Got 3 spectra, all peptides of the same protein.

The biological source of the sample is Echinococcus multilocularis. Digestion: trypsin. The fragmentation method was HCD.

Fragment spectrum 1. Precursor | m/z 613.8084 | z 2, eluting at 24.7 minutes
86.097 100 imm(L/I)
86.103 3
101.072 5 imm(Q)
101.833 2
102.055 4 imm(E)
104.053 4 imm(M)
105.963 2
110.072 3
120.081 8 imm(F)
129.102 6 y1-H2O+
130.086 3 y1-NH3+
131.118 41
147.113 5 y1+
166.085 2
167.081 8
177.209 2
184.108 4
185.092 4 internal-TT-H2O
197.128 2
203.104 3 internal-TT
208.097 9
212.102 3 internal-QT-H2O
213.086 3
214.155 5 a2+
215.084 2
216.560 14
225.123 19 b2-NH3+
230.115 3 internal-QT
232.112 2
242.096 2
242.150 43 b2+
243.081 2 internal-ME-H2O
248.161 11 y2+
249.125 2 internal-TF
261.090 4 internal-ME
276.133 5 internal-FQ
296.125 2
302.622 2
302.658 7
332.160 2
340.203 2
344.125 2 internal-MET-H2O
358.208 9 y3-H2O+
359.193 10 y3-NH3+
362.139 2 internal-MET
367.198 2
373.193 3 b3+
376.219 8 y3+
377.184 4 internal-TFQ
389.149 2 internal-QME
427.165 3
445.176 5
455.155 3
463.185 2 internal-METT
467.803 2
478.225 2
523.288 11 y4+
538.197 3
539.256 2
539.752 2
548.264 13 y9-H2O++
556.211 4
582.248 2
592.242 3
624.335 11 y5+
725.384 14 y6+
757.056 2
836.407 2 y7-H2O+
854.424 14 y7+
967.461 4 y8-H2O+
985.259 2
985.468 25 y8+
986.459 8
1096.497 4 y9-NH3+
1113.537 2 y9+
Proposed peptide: IQMETTFQTK
Confidence in the match: 0.99

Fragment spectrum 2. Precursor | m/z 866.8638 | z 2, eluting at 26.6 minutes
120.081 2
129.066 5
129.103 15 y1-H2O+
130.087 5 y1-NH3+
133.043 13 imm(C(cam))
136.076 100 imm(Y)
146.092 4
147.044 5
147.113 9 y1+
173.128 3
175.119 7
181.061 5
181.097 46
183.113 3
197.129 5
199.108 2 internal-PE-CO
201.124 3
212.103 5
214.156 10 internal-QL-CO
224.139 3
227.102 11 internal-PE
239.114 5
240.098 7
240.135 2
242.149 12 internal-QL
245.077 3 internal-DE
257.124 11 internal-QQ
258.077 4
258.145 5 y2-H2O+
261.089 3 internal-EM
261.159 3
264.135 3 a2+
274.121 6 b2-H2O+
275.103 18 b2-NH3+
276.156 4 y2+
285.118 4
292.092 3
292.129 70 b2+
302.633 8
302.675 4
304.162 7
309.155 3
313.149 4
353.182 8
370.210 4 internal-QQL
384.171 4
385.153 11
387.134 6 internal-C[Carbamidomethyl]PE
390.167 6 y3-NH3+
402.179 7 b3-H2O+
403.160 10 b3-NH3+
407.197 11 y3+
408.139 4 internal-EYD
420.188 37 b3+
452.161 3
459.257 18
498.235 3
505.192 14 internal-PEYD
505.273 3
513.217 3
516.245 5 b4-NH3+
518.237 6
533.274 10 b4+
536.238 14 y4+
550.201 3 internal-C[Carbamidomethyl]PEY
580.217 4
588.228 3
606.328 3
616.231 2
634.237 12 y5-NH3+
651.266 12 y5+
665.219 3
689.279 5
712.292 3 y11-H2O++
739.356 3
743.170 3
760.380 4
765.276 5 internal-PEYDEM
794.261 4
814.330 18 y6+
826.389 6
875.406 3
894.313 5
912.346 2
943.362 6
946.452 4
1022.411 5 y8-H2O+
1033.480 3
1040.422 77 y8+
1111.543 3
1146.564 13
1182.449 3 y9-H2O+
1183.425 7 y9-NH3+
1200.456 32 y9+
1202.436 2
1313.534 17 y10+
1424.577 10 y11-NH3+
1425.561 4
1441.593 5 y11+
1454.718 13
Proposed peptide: YQQLC[Carbamidomethyl]PEYDEMEK
Confidence in the match: 0.99

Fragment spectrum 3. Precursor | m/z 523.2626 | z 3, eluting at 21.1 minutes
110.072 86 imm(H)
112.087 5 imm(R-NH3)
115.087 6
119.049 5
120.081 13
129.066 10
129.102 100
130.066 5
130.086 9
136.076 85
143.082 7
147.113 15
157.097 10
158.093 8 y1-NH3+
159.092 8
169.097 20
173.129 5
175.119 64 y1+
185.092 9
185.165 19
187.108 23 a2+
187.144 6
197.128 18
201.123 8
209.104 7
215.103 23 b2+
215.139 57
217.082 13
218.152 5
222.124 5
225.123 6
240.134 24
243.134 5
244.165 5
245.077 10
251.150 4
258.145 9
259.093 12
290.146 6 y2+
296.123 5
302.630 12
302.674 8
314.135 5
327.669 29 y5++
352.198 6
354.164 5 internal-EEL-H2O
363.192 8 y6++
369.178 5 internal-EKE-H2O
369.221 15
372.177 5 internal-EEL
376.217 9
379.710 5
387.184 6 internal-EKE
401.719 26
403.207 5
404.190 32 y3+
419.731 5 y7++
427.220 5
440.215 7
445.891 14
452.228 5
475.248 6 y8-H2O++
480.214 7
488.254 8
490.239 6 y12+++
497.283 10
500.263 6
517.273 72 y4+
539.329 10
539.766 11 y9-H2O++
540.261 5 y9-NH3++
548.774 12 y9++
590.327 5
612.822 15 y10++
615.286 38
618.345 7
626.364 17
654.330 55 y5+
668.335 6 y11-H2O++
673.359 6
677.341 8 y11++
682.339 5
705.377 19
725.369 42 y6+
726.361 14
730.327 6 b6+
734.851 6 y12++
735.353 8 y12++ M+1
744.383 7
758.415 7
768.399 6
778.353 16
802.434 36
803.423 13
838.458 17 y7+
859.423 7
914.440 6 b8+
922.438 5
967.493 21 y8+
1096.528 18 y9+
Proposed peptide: VDEKEELAHLNDR
Confidence in the match: 0.99

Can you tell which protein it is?
Lamin (EmuJ_000973400, A0A068YFE8).

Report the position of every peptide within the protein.
VDEKEELAHLNDR (90-102), YQQLCPEYDEMEK (212-224), IQMETTFQTK (311-320).

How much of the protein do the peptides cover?
36 of the 659 residues, or 5%.